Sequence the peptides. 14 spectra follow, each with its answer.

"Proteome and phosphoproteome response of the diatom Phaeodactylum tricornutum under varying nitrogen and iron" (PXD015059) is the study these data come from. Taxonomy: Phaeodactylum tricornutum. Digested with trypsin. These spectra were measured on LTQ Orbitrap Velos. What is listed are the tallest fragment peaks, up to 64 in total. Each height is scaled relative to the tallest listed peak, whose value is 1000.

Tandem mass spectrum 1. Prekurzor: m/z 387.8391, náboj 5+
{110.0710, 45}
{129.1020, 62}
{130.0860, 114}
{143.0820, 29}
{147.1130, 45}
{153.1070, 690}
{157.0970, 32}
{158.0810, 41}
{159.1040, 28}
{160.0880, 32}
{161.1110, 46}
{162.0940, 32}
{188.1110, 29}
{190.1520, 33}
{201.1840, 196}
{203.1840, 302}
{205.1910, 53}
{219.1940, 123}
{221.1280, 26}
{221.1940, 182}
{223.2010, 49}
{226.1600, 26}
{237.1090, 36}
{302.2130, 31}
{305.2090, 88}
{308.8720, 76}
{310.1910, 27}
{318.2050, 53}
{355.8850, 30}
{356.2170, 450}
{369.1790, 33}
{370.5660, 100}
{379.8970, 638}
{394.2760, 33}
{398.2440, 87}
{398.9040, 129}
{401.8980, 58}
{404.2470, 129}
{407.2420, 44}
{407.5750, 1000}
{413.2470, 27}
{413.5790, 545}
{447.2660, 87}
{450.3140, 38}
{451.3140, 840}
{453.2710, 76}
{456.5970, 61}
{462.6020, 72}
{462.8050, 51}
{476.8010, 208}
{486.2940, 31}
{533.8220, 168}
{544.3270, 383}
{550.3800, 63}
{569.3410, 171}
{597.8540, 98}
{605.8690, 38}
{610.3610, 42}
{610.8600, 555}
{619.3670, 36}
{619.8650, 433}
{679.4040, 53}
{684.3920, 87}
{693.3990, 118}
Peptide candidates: {"[iTRAQ8plex]-LRQLHNATFVK[iTRAQ8plex]": 0.85, "something unlisted": 0.15}
Fragment matches:
m/z 451.31: y1
m/z 226.16: y1++
m/z 550.38: y2
m/z 476.80: b5++
m/z 318.21: b5+++
m/z 533.82: b6++
m/z 356.22: b6+++
m/z 569.34: b7++
m/z 379.90: b7+++
m/z 619.87: b8++
m/z 413.58: b8+++
m/z 693.40: b9++
m/z 462.60: b9+++
m/z 610.86: b8-H2O++
m/z 684.39: b9-H2O++
m/z 110.07: immonium H
m/z 305.21: cleaved tag

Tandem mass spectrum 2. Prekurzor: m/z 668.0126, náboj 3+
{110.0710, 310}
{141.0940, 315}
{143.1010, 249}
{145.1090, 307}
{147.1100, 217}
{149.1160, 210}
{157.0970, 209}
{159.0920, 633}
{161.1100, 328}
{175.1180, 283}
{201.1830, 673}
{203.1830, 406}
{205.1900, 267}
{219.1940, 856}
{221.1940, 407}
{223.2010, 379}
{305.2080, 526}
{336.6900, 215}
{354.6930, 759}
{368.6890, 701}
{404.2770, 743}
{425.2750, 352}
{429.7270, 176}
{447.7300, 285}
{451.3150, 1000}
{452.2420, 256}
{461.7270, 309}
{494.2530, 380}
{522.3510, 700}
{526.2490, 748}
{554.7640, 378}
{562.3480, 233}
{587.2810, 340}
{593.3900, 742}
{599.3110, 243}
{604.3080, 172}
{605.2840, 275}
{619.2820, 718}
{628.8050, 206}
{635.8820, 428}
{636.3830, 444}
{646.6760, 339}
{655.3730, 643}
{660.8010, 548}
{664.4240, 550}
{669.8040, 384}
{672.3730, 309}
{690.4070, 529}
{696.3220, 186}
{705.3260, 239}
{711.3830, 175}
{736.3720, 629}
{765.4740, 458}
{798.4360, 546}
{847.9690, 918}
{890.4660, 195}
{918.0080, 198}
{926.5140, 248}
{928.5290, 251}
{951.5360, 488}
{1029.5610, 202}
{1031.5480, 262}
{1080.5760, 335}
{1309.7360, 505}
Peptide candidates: {"[iTRAQ8plex]-M[Oxidation]FHWEGETAAAK[iTRAQ8plex]": 0.99}
Fragment matches:
m/z 451.32: y1
m/z 522.35: y2
m/z 593.39: y3
m/z 664.42: y4
m/z 765.47: y5
m/z 951.54: y7
m/z 1080.58: y8
m/z 452.24: b1
m/z 599.31: b2
m/z 736.37: b3
m/z 368.69: b3++
m/z 461.73: b4++
m/z 526.25: b5++
m/z 554.76: b6++
m/z 619.28: b7++
m/z 669.80: b8++
m/z 705.33: b9++
m/z 672.37: b3-CH4SO
m/z 660.80: b8-H2O++
m/z 696.32: b9-H2O++
m/z 646.68: p-CH4SO+++
m/z 110.07: immonium H
m/z 159.09: immonium W
m/z 305.21: cleaved tag

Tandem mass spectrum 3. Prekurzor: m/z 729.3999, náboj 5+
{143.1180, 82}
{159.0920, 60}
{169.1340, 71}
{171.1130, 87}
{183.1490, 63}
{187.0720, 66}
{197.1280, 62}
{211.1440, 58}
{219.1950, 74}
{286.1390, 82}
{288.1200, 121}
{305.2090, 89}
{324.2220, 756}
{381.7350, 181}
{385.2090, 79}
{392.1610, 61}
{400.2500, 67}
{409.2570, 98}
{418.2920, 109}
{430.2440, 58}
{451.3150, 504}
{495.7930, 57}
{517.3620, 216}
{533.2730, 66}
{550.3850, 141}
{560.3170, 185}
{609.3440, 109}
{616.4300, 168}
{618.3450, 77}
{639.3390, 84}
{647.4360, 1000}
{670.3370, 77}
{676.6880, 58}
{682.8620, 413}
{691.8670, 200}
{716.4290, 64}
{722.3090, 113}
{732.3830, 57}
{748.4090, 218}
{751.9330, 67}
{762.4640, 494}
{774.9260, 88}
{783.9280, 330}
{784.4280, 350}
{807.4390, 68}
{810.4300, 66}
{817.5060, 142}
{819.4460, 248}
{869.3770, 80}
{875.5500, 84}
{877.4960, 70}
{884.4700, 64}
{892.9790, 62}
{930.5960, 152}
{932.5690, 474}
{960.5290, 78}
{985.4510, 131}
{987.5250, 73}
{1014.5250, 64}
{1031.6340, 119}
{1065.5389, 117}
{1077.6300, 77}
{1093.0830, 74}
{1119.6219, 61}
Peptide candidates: {"[iTRAQ8plex]-LVVNSLM[Oxidation]GTM[Oxidation]LAAFGEGLALSEAVGLDPVK[iTRAQ8plex]": 0.99}
Fragment matches:
m/z 451.32: y1
m/z 550.39: y2
m/z 647.44: y3
m/z 324.22: y3++
m/z 762.46: y4
m/z 381.74: y4++
m/z 875.55: y5
m/z 932.57: y6
m/z 1031.63: y7
m/z 751.93: y12++
m/z 418.29: b1
m/z 517.36: b2
m/z 616.43: b3
m/z 817.51: b5
m/z 930.60: b6
m/z 1077.63: b7
m/z 143.12: internal GL-CO
m/z 169.13: internal PV-CO
m/z 171.11: internal GL
m/z 187.07: internal GE
m/z 197.13: internal PV
m/z 286.14: internal GLD
m/z 288.12: internal SEA
m/z 385.21: internal VGLD
m/z 305.21: cleaved tag

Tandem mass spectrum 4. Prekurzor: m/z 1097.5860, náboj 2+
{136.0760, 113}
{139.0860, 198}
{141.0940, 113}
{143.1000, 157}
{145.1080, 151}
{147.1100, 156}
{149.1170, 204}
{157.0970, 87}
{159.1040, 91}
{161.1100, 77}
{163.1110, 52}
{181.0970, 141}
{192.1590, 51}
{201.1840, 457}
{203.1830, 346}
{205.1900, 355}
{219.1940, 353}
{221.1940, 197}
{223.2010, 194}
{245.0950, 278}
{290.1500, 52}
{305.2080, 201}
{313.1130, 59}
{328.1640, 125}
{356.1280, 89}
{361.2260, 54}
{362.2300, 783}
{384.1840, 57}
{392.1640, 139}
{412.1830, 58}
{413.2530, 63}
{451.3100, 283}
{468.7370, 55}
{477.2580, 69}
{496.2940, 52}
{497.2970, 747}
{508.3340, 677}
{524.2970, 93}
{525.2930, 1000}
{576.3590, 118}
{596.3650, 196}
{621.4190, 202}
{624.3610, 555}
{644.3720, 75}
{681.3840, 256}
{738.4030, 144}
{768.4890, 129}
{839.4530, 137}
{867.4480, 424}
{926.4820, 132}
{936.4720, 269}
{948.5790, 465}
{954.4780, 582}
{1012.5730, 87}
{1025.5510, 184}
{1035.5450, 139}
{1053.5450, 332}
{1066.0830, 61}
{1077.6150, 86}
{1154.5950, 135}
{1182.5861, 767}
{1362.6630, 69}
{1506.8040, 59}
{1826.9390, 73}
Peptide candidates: {"[iTRAQ8plex]-GYVGGESVEPM[Oxidation]FIGK[iTRAQ8plex]": 0.99}
Fragment matches:
m/z 451.31: y1
m/z 508.33: y2
m/z 621.42: y3
m/z 768.49: y4
m/z 1012.57: y6
m/z 362.23: b1
m/z 525.29: b2
m/z 624.36: b3
m/z 681.38: b4
m/z 738.40: b5
m/z 867.45: b6
m/z 954.48: b7
m/z 1053.55: b8
m/z 1182.59: b9
m/z 948.58: y6-CH4SO
m/z 1077.62: y7-CH4SO
m/z 1506.80: y12-CH4SO
m/z 936.47: b7-H2O
m/z 497.30: a2
m/z 596.37: a3
m/z 839.45: a6
m/z 926.48: a7
m/z 1025.55: a8
m/z 1154.60: a9
m/z 157.10: internal VG
m/z 245.10: internal PM[Oxidation]
m/z 392.16: internal PM[Oxidation]F
m/z 136.08: immonium Y
m/z 305.21: cleaved tag

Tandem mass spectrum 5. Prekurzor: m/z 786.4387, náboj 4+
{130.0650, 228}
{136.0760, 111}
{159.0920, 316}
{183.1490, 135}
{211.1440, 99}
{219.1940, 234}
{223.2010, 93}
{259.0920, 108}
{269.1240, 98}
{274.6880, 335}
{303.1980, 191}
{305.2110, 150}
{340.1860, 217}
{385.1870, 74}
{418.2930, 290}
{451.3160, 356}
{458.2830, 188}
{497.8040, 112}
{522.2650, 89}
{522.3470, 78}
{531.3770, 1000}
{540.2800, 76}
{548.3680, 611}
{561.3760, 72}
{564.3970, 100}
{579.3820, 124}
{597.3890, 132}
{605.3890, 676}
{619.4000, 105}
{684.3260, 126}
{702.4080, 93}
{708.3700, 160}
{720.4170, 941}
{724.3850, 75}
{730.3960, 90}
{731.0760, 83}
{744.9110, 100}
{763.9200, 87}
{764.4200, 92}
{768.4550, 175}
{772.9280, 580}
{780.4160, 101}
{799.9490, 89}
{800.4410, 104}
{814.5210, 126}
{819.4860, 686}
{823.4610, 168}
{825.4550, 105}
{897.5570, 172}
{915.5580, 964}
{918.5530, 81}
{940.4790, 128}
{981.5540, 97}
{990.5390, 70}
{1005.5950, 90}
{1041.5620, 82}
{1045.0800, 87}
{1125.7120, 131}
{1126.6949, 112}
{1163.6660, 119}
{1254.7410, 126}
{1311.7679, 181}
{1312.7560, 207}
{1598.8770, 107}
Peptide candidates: {"[iTRAQ8plex]-LLPWTPIEGWTPGNLGTSVVDGPK[iTRAQ8plex]": 0.99}
Fragment matches:
m/z 451.32: y1
m/z 548.37: y2
m/z 274.69: y2++
m/z 605.39: y3
m/z 303.20: y3++
m/z 720.42: y4
m/z 819.49: y5
m/z 918.55: y6
m/z 1005.60: y7
m/z 1163.67: y9
m/z 772.93: y13++
m/z 823.46: y14++
m/z 418.29: b1
m/z 531.38: b2
m/z 814.52: b4
m/z 915.56: b5
m/z 1125.71: b7
m/z 1254.74: b8
m/z 1311.77: b9
m/z 1598.88: b11
m/z 702.41: y4-H2O
m/z 763.92: y13-H2O++
m/z 764.42: y13-NH3++
m/z 897.56: b5-H2O
m/z 183.15: internal LP-CO
m/z 211.14: internal LP
m/z 269.12: internal PGN
m/z 340.19: internal PIE
m/z 385.19: internal PWT
m/z 540.28: internal PGNLGT
m/z 159.09: immonium W
m/z 305.21: cleaved tag

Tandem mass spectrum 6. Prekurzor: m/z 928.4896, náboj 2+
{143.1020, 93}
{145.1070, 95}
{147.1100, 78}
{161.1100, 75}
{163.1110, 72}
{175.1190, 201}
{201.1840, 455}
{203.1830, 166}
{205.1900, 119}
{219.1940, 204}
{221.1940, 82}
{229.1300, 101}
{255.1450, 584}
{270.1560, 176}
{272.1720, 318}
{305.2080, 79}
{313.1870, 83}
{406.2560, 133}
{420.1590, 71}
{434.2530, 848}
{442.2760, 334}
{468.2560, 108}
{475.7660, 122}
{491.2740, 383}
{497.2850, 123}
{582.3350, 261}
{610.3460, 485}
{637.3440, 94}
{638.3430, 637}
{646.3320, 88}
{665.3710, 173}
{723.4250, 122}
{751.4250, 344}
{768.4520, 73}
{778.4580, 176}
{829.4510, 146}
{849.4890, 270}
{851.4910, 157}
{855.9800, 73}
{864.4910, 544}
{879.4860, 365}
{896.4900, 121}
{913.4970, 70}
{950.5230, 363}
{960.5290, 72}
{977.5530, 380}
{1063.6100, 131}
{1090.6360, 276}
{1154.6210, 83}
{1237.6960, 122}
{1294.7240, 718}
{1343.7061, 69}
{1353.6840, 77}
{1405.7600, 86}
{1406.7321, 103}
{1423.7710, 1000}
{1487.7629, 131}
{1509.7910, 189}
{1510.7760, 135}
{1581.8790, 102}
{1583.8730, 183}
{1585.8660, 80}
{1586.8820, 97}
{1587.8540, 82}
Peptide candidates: {"[iTRAQ8plex]-EGFLQALM[Oxidation]GM[Oxidation]GLPR": 0.99}
Fragment matches:
m/z 175.12: y1
m/z 272.17: y2
m/z 442.28: y4
m/z 646.33: y6
m/z 434.25: b1
m/z 491.27: b2
m/z 638.34: b3
m/z 751.43: b4
m/z 879.49: b5
m/z 950.52: b6
m/z 1063.61: b7
m/z 255.15: y2-NH3
m/z 582.34: y6-CH4SO
m/z 406.26: a1
m/z 610.35: a3
m/z 851.49: a5
m/z 896.49: p-CH4SO++
m/z 313.19: internal LQA

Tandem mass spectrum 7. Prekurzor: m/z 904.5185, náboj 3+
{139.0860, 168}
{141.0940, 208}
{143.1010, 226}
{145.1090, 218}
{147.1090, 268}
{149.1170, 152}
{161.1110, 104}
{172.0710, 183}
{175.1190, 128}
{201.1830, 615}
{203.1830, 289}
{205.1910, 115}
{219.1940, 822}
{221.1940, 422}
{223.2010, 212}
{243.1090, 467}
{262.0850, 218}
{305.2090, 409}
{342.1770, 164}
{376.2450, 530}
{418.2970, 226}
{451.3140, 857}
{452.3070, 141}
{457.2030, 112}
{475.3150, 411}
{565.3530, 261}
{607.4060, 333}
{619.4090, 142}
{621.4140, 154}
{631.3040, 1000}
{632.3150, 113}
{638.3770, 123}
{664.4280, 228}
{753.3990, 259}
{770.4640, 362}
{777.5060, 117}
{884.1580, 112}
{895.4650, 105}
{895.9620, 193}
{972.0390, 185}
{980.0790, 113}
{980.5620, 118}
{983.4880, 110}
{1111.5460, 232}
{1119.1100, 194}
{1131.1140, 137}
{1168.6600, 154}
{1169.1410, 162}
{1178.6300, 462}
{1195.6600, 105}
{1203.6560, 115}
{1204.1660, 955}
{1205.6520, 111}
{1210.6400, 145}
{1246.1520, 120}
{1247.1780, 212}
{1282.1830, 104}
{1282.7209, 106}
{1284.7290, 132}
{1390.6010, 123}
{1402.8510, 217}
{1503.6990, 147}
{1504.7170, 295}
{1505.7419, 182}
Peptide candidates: {"[iTRAQ8plex]-AVYDTEQVVAEK[iTRAQ8plex]YGVK[iTRAQ8plex]": 0.99}
Fragment matches:
m/z 451.31: y1
m/z 607.41: y3
m/z 770.46: y4
m/z 1402.85: y7
m/z 980.08: y12++
m/z 1119.11: y14++
m/z 1168.66: y15++
m/z 376.25: b1
m/z 475.32: b2
m/z 638.38: b3
m/z 753.40: b4
m/z 983.49: b6
m/z 1111.55: b7
m/z 1210.64: b8
m/z 1131.11: b15++
m/z 305.21: cleaved tag

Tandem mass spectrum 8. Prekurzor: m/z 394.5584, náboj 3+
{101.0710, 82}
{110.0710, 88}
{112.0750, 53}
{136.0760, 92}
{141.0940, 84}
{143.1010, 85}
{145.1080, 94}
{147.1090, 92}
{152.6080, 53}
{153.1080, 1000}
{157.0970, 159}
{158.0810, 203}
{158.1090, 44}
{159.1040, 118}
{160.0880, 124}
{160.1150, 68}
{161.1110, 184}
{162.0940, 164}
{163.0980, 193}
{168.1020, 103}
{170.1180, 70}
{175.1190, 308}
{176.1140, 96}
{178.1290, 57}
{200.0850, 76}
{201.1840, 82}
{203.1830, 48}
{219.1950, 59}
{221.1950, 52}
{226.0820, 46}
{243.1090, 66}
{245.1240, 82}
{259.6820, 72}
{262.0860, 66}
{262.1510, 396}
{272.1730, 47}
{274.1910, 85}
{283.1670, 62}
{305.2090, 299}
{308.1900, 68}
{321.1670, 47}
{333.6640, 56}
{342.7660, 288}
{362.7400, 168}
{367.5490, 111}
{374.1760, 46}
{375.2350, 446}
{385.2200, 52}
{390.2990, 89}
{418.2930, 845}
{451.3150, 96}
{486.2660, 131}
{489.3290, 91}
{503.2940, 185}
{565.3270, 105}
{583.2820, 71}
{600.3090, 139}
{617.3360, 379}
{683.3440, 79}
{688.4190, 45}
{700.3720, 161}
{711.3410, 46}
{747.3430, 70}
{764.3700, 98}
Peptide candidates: {"[iTRAQ8plex]-IM[Oxidation]NQISR": 0.99}
Fragment matches:
m/z 175.12: y1
m/z 262.15: y2
m/z 375.24: y3
m/z 503.29: y4
m/z 617.34: y5
m/z 764.37: y6
m/z 418.29: b1
m/z 565.33: b2
m/z 245.12: y2-NH3
m/z 486.27: y4-NH3
m/z 600.31: y5-NH3
m/z 700.37: y6-CH4SO
m/z 747.34: y6-NH3
m/z 374.18: y6-NH3++
m/z 390.30: a1
m/z 101.07: immonium Q

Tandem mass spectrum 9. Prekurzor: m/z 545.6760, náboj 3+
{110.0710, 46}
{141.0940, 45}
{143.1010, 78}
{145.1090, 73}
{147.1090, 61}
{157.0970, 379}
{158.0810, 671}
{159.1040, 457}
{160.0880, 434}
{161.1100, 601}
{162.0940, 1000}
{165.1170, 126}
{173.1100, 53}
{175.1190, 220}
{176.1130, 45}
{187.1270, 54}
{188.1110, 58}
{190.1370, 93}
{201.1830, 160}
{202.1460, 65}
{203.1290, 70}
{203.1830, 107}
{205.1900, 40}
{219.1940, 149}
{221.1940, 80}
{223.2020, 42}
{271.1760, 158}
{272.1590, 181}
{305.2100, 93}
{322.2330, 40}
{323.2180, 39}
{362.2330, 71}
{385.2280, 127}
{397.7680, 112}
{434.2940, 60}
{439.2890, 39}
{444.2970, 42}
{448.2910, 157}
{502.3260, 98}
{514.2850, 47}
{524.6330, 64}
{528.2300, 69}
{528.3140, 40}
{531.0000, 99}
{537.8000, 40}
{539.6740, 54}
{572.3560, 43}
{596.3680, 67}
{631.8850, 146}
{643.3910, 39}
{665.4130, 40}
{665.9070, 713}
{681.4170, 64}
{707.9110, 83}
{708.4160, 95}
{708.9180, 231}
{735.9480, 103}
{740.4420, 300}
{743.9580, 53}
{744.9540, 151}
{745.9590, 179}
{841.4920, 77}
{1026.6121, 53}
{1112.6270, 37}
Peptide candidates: {"[iTRAQ8plex]-GK[iTRAQ8plex]TPAQAVVR": 0.99}
Fragment matches:
m/z 175.12: y1
m/z 444.30: y4
m/z 572.36: y5
m/z 643.39: y6
m/z 740.44: y7
m/z 841.49: y8
m/z 362.23: b1
m/z 397.77: b2++
m/z 448.29: b3++
m/z 596.37: b6++
m/z 631.89: b7++
m/z 681.42: b8++
m/z 439.29: b3-H2O++
m/z 539.67: p-H2O+++
m/z 305.21: cleaved tag

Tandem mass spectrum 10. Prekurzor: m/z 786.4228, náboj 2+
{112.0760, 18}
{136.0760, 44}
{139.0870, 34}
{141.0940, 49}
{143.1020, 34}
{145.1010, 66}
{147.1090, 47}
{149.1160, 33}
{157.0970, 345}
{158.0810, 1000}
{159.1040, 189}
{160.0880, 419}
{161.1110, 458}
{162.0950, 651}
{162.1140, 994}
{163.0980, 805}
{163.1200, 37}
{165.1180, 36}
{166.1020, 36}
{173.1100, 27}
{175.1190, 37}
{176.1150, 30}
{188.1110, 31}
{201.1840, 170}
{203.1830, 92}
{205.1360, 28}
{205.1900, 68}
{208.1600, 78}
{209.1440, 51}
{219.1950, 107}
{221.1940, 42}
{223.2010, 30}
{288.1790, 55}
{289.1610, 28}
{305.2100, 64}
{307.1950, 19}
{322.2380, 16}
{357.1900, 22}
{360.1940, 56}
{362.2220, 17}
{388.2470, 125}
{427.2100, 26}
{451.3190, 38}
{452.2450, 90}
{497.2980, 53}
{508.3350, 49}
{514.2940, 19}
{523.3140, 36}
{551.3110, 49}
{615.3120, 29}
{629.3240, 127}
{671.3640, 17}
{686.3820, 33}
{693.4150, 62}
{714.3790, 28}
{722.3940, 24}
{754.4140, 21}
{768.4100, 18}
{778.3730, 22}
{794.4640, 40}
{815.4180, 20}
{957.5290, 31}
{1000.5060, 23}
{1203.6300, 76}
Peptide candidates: {"[iTRAQ8plex]-M[Oxidation]YYTGQGK[iTRAQ8plex]": 0.90}
Fragment matches:
m/z 451.32: y1
m/z 508.34: y2
m/z 693.42: y4
m/z 794.46: y5
m/z 957.53: y6
m/z 452.25: b1
m/z 615.31: b2
m/z 778.37: b3
m/z 551.31: b2-CH4SO
m/z 714.38: b3-CH4SO
m/z 815.42: b4-CH4SO
m/z 1000.51: b6-CH4SO
m/z 754.41: p-CH4SO++
m/z 136.08: immonium Y
m/z 305.21: cleaved tag

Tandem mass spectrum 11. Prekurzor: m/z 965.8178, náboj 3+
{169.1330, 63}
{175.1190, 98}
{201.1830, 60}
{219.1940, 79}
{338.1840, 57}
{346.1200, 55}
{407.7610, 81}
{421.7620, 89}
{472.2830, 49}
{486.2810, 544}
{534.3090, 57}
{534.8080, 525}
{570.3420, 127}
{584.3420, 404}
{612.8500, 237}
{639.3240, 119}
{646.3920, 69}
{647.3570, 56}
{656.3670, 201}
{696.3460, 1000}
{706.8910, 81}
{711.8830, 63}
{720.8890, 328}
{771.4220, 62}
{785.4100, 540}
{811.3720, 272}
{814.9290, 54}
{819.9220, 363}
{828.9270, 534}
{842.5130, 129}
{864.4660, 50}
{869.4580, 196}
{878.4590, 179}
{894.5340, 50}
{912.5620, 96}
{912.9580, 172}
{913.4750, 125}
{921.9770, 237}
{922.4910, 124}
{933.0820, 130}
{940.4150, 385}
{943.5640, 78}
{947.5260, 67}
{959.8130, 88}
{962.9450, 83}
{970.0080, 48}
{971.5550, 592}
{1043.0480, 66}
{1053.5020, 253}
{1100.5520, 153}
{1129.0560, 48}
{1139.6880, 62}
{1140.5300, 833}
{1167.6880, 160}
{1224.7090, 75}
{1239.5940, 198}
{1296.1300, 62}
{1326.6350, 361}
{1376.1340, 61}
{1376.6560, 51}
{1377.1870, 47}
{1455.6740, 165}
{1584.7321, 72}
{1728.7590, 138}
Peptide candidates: {"[iTRAQ8plex]-NRAPVEPVGSEESVSLEDGPGFYR": 0.99}
Fragment matches:
m/z 175.12: y1
m/z 338.18: y2
m/z 639.32: y5
m/z 696.35: y6
m/z 811.37: y7
m/z 940.42: y8
m/z 1053.50: y9
m/z 1140.53: y10
m/z 1239.59: y11
m/z 1326.64: y12
m/z 1455.67: y13
m/z 1728.76: y16
m/z 962.95: y18++
m/z 646.39: b3
m/z 842.51: b5
m/z 421.76: b5++
m/z 971.56: b6
m/z 486.28: b6++
m/z 534.81: b7++
m/z 584.34: b8++
m/z 1224.71: b9
m/z 612.85: b9++
m/z 656.37: b10++
m/z 720.89: b11++
m/z 785.41: b12++
m/z 828.93: b13++
m/z 878.46: b14++
m/z 921.98: b15++
m/z 1043.05: b17++
m/z 1100.55: b18++
m/z 1129.06: b19++
m/z 647.36: b10-H2O++
m/z 711.88: b11-H2O++
m/z 819.92: b13-H2O++
m/z 869.46: b14-H2O++
m/z 970.01: b16-NH3++
m/z 943.56: a6
m/z 959.81: p-H2O+++

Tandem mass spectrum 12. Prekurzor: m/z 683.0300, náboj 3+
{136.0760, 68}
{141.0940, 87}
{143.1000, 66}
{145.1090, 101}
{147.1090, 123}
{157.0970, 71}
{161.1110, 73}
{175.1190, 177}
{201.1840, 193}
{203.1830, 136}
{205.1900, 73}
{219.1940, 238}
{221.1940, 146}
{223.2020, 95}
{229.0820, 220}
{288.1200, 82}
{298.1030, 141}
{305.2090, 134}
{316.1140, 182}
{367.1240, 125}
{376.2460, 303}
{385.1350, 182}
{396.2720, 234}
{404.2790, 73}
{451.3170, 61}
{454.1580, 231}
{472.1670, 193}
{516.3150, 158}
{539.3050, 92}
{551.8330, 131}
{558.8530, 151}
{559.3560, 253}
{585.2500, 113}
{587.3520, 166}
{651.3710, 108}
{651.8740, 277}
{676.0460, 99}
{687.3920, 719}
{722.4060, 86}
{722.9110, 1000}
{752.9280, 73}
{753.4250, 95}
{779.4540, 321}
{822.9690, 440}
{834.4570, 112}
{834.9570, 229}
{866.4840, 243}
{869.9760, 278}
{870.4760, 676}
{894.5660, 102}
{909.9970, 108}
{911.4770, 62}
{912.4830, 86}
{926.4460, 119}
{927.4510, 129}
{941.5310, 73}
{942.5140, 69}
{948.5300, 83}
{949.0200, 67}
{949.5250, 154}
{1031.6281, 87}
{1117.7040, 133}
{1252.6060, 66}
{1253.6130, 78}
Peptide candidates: {"[Acetyl]-ADSSSLAAEAAHSSLK[iTRAQ8plex]R": 0.99}
Fragment matches:
m/z 175.12: y1
m/z 894.57: y5
m/z 1031.63: y6
m/z 516.32: y6++
m/z 551.83: y7++
m/z 587.35: y8++
m/z 651.87: y9++
m/z 687.39: y10++
m/z 722.91: y11++
m/z 779.45: y12++
m/z 822.97: y13++
m/z 866.48: y14++
m/z 910.00: y15++
m/z 229.08: b2
m/z 316.11: b3
m/z 298.10: b3-H2O
m/z 385.14: b4-H2O
m/z 472.17: b5-H2O
m/z 585.25: b6-H2O
m/z 288.12: a3

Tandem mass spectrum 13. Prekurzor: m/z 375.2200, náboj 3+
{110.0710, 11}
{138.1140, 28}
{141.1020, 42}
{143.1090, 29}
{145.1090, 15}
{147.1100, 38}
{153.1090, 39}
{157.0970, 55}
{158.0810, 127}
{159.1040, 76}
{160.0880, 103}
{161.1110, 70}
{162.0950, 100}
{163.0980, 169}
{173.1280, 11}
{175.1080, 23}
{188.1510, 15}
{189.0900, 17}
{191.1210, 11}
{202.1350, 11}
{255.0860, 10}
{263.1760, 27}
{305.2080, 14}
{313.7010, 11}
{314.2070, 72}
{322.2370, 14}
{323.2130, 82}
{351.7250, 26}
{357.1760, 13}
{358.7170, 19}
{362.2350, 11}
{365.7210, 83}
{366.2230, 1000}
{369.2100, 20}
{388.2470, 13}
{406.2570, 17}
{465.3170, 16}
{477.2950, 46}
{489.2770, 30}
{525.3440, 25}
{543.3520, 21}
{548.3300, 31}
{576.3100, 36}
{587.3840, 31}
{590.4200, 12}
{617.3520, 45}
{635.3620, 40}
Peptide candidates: {"[iTRAQ8plex]-TAASLGSGR": 0.90}
Fragment matches:
m/z 160.09: y3++
m/z 489.28: y5
m/z 576.31: y6
m/z 406.26: b1
m/z 477.30: b2
m/z 548.33: b3
m/z 635.36: b4
m/z 617.35: b4-H2O
m/z 369.21: p-H2O+++
m/z 305.21: cleaved tag

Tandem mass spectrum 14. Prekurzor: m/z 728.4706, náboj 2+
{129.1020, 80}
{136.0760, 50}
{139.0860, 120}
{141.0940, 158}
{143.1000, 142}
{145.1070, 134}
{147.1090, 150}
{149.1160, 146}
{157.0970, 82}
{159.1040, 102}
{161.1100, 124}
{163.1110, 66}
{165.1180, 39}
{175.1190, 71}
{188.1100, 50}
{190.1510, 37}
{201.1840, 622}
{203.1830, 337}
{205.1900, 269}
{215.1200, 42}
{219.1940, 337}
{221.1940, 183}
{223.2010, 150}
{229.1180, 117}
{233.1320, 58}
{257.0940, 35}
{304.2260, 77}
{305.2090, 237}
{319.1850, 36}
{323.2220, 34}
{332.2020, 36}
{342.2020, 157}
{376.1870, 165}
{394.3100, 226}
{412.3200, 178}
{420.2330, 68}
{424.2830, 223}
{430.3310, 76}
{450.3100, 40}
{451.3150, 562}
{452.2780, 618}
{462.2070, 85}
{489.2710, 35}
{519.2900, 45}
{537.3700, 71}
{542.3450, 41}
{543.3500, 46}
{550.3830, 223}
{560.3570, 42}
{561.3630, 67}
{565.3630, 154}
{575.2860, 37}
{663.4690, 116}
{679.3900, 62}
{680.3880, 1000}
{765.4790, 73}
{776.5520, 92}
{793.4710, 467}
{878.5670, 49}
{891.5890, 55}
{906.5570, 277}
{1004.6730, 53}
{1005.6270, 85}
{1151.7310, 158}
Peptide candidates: {"[iTRAQ8plex]-FLDLLVK[iTRAQ8plex]": 0.99}
Fragment matches:
m/z 451.32: y1
m/z 550.38: y2
m/z 663.47: y3
m/z 776.55: y4
m/z 891.59: y5
m/z 1004.67: y6
m/z 452.28: b1
m/z 565.36: b2
m/z 680.39: b3
m/z 793.47: b4
m/z 906.56: b5
m/z 1005.63: b6
m/z 424.28: a1
m/z 537.37: a2
m/z 765.48: a4
m/z 878.57: a5
m/z 229.12: internal LD
m/z 342.20: internal LDL
m/z 305.21: cleaved tag